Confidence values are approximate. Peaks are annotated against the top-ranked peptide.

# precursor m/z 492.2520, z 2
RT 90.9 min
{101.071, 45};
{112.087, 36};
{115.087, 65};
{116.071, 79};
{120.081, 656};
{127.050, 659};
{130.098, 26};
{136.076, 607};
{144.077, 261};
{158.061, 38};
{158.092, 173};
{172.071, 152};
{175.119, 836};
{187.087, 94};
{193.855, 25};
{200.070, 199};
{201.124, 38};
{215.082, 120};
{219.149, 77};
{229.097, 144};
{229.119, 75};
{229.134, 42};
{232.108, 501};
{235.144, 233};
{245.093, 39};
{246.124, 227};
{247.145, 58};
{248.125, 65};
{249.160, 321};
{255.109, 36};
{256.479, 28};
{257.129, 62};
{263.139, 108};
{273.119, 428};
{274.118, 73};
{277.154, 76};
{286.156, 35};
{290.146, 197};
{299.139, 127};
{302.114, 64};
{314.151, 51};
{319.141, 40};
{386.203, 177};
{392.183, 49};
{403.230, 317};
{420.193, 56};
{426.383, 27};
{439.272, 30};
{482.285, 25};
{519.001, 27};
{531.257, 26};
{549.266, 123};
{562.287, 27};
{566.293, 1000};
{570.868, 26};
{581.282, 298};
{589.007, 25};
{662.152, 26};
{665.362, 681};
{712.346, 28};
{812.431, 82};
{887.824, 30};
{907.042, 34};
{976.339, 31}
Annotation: 566.293 = y4; 175.119 = y1; 665.362 = y5; 120.081 = immonium F; 136.076 = immonium Y; 273.119 = y2-NH3; 249.160 = internal YL-CO; 403.230 = y3; 144.077 = a1; 235.144 = internal VY-CO; 290.146 = y2; 386.203 = y3-NH3; 158.092 = y1-NH3; 172.071 = b1; 549.266 = y4-NH3; 263.139 = internal VY; 812.431 = y6; 219.149 = internal FV-CO; 277.154 = internal YL; 229.119 = internal LD; 302.114 = b2-NH3; 247.145 = internal FV; 392.183 = internal YLD; 319.141 = b2; 201.124 = internal LD-CO; 112.087 = immonium R-NH3
Possible identities:
  (cam)-NFVYLDR | high, 90%
Monoisotopic mass: 982.4872 Da
Precursor mass error: +2.3 ppm
Bond coverage: 6 of 6
Protein: Uncharacterized protein (MGAL_10B030133, A0A8B6GHG6)
Residues: 195-201
Organism: Mytilus galloprovincialis
Order not shown by the fragments: none

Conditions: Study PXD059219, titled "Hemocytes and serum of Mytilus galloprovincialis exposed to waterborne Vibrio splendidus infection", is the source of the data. The sample originates from Mytilus galloprovincialis. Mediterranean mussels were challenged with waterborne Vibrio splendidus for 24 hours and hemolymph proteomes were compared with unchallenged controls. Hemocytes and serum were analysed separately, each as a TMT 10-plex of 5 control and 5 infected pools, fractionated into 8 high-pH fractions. Hemolymph pools centrifuged into hemocytes and serum; urea/thiourea/CHAPS lysis, acetone precipitation, TCEP/IAA, trypsin digestion; TMT-10plex labelling (5 control, 5 infected), high-pH reversed-phase fractionation into 8 fractions; nanoLC-MS/MS on LTQ-Orbitrap Elite. Peptides were generated by digestion with trypsin. Analysis was carried out on LTQ Orbitrap Elite.